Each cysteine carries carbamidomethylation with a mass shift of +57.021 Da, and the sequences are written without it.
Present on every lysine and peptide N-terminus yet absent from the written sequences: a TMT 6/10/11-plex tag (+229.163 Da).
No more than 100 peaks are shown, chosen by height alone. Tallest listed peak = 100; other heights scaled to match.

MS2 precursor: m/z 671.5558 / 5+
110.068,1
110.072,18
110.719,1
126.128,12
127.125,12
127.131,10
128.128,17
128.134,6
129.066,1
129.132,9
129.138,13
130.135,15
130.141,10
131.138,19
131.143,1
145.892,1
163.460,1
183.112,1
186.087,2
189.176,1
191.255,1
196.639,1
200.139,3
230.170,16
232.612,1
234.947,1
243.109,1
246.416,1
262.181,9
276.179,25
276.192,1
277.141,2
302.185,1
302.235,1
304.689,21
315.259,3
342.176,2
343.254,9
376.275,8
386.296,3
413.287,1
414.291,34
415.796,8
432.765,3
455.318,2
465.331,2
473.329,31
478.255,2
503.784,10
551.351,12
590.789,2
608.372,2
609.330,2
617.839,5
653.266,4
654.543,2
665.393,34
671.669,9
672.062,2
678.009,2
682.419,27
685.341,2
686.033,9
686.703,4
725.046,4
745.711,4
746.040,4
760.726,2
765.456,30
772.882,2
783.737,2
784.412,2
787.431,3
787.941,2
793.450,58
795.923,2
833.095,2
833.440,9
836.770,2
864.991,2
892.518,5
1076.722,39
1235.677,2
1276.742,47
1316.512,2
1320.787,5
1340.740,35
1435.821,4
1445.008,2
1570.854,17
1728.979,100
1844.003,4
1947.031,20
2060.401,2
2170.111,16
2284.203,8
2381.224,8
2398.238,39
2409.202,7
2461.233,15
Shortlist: {"LAHGGQVNLDM[Oxidation]EDHRDEDFVKPK": "very strong"}
PTMs: oxidation on M11
Chemical formula: C137[13C]12H236N37[15N]3O45S
Calculated mass: 3352.7443 Da
Matched intensity: 69%
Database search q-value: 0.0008
Source protein: NSFL1 cofactor p47 (NSFL1C, Q9UNZ2)
Residues: 225-247
Organism: Homo sapiens
Observed mass: 3352.743 Da
Order not fixed by the main ion series: M11-E12, H14-R15, E17-D18
Peak annotations:
* 110.072 = imm H
* 126.128 = reporter ion
* 127.125 = reporter ion
* 127.131 = reporter ion
* 128.128 = reporter ion
* 128.134 = reporter ion
* 129.132 = reporter ion
* 129.138 = reporter ion
* 130.135 = reporter ion
* 130.141 = reporter ion
* 131.138 = reporter ion
* 131.143 = reporter ion
* 186.087 = GQ internal
* 230.170 = tag ion
* 243.109 = GGQ internal
* 276.179 = b3++
* 304.689 = b4++
* 315.259 = a1
* 342.176 = QVN internal
* 343.254 = b1
* 376.275 = y1
* 386.296 = a2
* 414.291 = b2
* 415.796 = y3++
* 455.318 = y2-H2O
* 465.331 = y4++
* 473.329 = y2
* 503.784 = b8++
* 551.351 = b3
* 608.372 = b4
* 609.330 = b10-NH3++
* 617.839 = b10++
* 665.393 = b5
* 745.711 = y14+++
* 746.040 = y14+++ 13C
* 765.456 = a6
* 793.450 = b6
* 864.991 = y10++
* 892.518 = b7
* 1076.722 = y5
* 1320.787 = y7
* 1435.821 = y8
* 1728.979 = y10
* 1844.003 = y11
* 2284.203 = y15-CH4SO
* 2398.238 = y16-CH4SO

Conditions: The sample was sourced from Homo sapiens. Sample conditions: strain: hiPSC-derived retinal pigment epithelium (from IMR-90 fibroblast iPSCs); material: cells. The digestion used trypsin. Spectra were acquired on Q Exactive. Fragment peaks have been charge-reduced to 1+ wherever their charge could be determined.